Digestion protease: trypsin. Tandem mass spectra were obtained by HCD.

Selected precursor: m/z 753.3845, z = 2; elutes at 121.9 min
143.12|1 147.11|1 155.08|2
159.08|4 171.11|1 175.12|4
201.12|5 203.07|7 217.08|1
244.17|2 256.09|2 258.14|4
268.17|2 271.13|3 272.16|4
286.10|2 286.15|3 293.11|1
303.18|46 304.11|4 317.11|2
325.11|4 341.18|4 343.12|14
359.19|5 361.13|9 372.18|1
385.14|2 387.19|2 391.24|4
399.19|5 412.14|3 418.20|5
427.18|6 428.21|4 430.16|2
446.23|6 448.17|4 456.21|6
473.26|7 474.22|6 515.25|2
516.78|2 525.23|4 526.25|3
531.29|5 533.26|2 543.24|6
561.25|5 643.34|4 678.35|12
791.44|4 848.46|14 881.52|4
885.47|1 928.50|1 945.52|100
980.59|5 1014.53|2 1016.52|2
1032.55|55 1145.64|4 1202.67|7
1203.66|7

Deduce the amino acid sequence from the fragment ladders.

Precursor m/z 753.3845 at 2+ works out to 1504.754 Da neutral mass.

Reading from the C-terminal end, the y series starts at water plus a proton (19.018):
y1 175.12: +156.10 = R
y2 303.18: +128.06 = Q
y3 418.20: +115.02 = D
y4 531.29: +113.09 = L/I
y5 678.35: +147.06 = F
y6 791.44: +113.09 = L/I
y7 848.46: +57.02 = G
y8 945.52: +97.06 = P
y9 1032.55: +87.03 = S
y10 1145.64: +113.09 = L/I
Mass difference, last y ion to MH+: 360.12 = a gap (residues unknown)

b series, reading in from the N-terminus, initial value a proton (1.007):
b2 203.07: +202.06 = a gap that fits A + M, or D + S (order open)
b3 304.11: +101.04 = T
b4 361.13: +57.02 = G
b5 474.22: +113.09 = L/I
b6 561.25: +87.03 = S

That gives [gap 202.06]TGLSPGLFLDQR; these steps do not settle the rest. Read L as L or I.

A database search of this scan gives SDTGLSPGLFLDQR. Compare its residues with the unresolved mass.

SD weighs 202.059, for the gap of 202.06.
Whole peptide: calculated 1504.752 Da, measured 1504.754.

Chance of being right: 99%
What each peak is:
945.52,y8
1032.55,y9
303.18,y2
848.46,y7
343.12,b4-18
678.35,y5
361.13,b4
203.07,b2
473.26,y8^2+
474.22,b5
446.23,a5
456.21,b5-18
543.24,b6-18
531.29,y4
359.19,TGLS internal
418.20,y3
561.25,b6
201.12,LS internal
272.16,TGL internal
1145.64,y10
304.11,b3
643.34,y12-18^2+
791.44,y6
258.14,GLS internal
175.12,y1
159.08,TG internal
286.15,y2-17
286.10,b3-18
268.17,PGL internal
155.08,PG internal
1014.53,y9-18
516.78,y9^2+
387.19,DTGL internal
171.11,GL internal
143.12,GL-28 internal
217.08,DT internal